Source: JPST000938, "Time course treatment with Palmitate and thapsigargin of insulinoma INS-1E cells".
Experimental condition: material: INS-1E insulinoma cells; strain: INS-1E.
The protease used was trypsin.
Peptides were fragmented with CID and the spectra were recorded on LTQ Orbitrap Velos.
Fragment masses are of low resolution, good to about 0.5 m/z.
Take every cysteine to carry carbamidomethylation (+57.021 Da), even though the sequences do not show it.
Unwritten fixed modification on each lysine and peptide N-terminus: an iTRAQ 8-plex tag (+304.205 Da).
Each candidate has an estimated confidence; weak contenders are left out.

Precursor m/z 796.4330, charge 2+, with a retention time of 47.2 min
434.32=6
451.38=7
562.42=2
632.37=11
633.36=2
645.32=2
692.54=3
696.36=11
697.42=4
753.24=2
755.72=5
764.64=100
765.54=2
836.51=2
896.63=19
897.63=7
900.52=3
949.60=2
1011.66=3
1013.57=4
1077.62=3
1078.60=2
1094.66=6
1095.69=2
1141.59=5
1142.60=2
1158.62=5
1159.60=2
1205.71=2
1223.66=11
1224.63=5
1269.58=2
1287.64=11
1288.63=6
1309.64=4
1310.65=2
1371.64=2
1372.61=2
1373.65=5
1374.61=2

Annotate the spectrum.
451.38 -> y1 | 562.42 -> y2-NH3 | 692.54 -> y3 | 696.36 -> b3 | 697.42 -> b3 isotope | 896.63 -> y5 | 897.63 -> y5 isotope | 900.52 -> b5 | 1011.66 -> y6 | 1013.57 -> b6 | 1141.59 -> b7 | 1142.60 -> b7 isotope | 1158.62 -> y7 | 1159.60 -> y7 isotope

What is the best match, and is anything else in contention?
EM[Oxidation]DGFLQK, 99%

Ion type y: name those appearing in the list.
y1, y3, y5, y6 and y7.

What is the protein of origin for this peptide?
Phosphomannomutase (Pmm2, B5DF46, Rattus norvegicus), residues 23 to 30.

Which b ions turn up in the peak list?
b3, b5, b6 and b7.